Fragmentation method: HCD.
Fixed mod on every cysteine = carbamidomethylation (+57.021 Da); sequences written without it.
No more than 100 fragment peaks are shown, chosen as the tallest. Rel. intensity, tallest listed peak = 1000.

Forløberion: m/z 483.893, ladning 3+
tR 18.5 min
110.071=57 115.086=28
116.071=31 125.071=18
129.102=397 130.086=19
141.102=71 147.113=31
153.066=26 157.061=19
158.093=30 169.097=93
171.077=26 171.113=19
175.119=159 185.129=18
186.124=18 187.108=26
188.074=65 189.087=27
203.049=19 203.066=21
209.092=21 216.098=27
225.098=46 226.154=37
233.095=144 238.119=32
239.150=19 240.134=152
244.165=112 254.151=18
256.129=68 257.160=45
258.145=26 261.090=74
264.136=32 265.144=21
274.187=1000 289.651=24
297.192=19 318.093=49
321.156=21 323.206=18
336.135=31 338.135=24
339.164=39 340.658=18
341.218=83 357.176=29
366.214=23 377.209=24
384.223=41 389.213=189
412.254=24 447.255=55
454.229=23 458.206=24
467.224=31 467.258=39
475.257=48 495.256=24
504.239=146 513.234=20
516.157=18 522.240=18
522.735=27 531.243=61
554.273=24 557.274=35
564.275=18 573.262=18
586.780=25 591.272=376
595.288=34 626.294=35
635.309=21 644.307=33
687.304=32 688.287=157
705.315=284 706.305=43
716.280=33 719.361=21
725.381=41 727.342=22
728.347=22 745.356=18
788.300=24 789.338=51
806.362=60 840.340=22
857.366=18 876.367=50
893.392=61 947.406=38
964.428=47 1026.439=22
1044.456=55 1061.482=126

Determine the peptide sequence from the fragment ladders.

For precursor m/z 483.893 and charge 3+: neutral mass 1448.657 Da.

Reading the y ions from the C-terminus, with water plus a proton (19.018) as the start:
y1 175.119: +156.101 = R
y2 274.187: +99.068 = V
y3 389.213: +115.026 = D
y4 504.239: +115.026 = D
y5 591.272: +87.033 = S
y6 705.315: +114.043 = N
y7 806.362: +101.047 = T
y8 893.392: +87.030 = S
y9 964.428: +71.036 = A
y10 1061.482: +97.054 = P
Final y -> MH+: 388.18 = a gap, not read here

b ions, from the N-terminus, starting at a proton (1.007):
b2 261.090: +260.083 = a mass that would fit E + M
b(n) 557.274: +296.184 = a gap, not read here
b(n) 644.307: +87.033 = S
b(n) 745.356: +101.049 = T

Across the two ladders, b 261.090 to the complement of y 1061.482: 128.10 = K

What the steps support is <gap 260.083>KPASTNSDDVR; they leave the rest open.

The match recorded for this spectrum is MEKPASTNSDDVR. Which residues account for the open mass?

ME accounts for the 260.083 gap (calc. 260.083).
The peptide's calculated mass is 1448.657 Da.

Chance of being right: 99%
Interpreted peaks:
y1	175.119
y2	274.187
y3	389.213
y4	504.239
y5	591.272
y6	705.315
y7	806.362
y8	893.392
y9	964.428
y10	1061.482
y10++	531.243
y11++	595.288
b2	261.090
b5	557.274
b6	644.307
b7	745.356
y1-NH3	158.093
y2-NH3	257.160
y5-H2O	573.262
y6-H2O	687.304
y6-NH3	688.287
y7-NH3	789.338
y8-NH3	876.367
y9-NH3	947.406
y10-NH3	1044.456
y10-H2O++	522.240
y10-NH3++	522.735
y11-NH3++	586.780
b6-H2O	626.294
b7-H2O	727.342
a2	233.095
PA-CO internal	141.102
PA internal	169.097
ST-H2O internal	171.077
ST internal	189.087
SD internal	203.066
TN internal	216.098
KP internal	226.154
PAS-H2O internal	238.119
EK-H2O internal	240.134
PAS internal	256.129
EK internal	258.145
KPA internal	297.192
SDD internal	318.093
PAST internal	357.176
KPAS internal	384.223